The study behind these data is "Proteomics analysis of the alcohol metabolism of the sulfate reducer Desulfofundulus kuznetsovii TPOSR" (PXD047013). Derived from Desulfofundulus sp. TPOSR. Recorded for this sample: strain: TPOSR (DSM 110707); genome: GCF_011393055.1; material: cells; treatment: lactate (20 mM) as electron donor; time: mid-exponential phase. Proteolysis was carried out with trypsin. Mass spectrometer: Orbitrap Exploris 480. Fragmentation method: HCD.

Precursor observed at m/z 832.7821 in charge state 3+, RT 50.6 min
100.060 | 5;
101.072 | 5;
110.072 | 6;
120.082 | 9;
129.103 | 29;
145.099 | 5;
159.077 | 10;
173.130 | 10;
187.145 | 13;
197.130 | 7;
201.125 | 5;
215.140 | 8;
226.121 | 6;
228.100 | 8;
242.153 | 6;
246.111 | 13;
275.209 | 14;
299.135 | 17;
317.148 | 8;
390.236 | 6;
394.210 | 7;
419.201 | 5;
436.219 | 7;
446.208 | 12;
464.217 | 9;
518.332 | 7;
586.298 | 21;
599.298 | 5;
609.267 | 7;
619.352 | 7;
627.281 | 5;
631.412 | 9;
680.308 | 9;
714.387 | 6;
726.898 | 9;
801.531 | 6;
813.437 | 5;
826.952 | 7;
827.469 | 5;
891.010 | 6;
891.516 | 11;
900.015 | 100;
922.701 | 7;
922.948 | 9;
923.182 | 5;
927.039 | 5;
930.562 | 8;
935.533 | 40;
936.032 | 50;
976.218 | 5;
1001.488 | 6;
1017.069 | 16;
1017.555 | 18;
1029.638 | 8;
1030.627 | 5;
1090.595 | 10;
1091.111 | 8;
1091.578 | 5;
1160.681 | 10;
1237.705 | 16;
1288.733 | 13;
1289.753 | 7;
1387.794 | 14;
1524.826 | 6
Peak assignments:
- 275.209: y2
- 390.236: y3
- 518.332: y4
- 631.412: y5
- 801.531: y7
- 930.562: y8
- 1029.638: y9
- 1160.681: y10
- 1288.733: y11
- 1387.794: y12
- 900.015: y17^2
- 935.533: y18^2
- 1017.069: y19^2
- 1090.595: y20^2
- 159.077: b2
- 246.111: b3
- 317.148: b4
- 464.217: b5
- 627.281: b6
- 129.103: y1-H2O
- 891.010: y17-H2O^2
- 228.100: b3-H2O
- 299.135: b4-H2O
- 446.208: b5-H2O
- 609.267: b6-H2O
- 680.308: b7-H2O
- 436.219: a5
- 226.121: int(APG)
- 101.072: immonium Q
- 120.082: immonium F
- 891.516: y17-H2O^2+i
- 936.032: y18^2+i
Possible sequences:
* TGSAFYAPGASVVQMVEAVLKDKK	very high
Mods: none
Cleavages seen: 16 of 23
Protein match: Malate dehydrogenase (mdh, A0A1M6BJ77)
Protein positions: 223-246
Order not shown by the fragments: T1-G2, P8-V12, A18-V19